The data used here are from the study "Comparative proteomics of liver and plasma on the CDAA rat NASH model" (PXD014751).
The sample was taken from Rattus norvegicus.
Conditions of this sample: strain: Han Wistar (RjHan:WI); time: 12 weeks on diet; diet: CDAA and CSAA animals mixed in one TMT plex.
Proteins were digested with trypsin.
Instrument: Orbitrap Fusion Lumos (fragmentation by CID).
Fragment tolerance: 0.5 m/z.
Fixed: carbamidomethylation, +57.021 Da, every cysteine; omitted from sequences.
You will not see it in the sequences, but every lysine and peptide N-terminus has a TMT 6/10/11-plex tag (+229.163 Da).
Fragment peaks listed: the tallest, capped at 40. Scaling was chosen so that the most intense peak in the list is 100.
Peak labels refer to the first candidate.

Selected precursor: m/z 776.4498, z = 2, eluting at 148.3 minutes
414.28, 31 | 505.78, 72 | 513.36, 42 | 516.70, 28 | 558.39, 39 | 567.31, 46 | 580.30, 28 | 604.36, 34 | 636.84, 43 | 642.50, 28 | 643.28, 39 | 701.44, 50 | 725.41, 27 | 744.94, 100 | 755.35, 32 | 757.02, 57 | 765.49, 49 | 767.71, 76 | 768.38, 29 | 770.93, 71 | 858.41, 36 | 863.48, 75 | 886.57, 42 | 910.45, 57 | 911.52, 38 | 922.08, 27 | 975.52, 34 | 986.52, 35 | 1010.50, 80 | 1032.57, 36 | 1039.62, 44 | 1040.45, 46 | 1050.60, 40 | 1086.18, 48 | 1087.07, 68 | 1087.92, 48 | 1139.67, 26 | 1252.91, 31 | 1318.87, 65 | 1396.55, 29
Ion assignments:
prec-H2O²⁺: 767.71
y(6): 910.45
y(7): 1039.62
b(3): 513.36
y(6) iso1: 911.52
b(2): 414.28
prec-NH3²⁺: 768.38
b(4): 642.50
y(4): 725.41
Shortlist: {"ALVEGQFMAK": 0.90}
Formula: C65[13C]8H120N14[15N]2O18S
Cleavages seen: 4 of 9
Observed mass: 1550.885 Da
Order not shown by the fragments: A1-L2, G5-Q6, F7-K10